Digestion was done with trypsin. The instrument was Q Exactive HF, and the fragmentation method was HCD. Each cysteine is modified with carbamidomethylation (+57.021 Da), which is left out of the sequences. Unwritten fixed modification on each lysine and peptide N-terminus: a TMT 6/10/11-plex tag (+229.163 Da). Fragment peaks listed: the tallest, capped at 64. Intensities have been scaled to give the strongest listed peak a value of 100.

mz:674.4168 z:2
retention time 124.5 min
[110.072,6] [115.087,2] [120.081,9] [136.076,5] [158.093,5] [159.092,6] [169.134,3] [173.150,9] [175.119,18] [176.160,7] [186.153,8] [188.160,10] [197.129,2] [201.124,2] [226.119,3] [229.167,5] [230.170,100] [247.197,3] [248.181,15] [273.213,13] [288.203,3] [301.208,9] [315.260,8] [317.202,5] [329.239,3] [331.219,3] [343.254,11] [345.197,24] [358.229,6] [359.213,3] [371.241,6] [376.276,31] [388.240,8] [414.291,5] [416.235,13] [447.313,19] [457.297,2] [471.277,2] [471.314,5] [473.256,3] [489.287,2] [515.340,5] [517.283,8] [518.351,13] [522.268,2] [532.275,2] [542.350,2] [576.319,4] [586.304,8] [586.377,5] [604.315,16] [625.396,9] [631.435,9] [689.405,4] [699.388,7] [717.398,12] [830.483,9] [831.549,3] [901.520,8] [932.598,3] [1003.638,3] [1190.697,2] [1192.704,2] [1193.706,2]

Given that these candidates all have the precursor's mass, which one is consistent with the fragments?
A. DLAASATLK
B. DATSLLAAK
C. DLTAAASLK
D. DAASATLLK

B - DATSLLAAK. Matching the b and y ions to the spectrum gives 3 for A, 14 for B, 3 for C and 5 for D.

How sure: almost certain, 99%
Annotated peaks: 230.170 cleaved tag, 376.276 y1, 345.197 b1, 447.313 y2, 604.315 b4, 518.351 y3, 416.235 b2, 717.398 b5, 631.435 y4, 830.483 b6, 901.520 b7, 388.240 a2, 586.304 b4-H2O, 517.283 b3, 699.388 b5-H2O, 317.202 a1, 689.405 a5, 576.319 a4, 831.549 y6, 1003.638 y8, 932.598 y7, 489.287 a3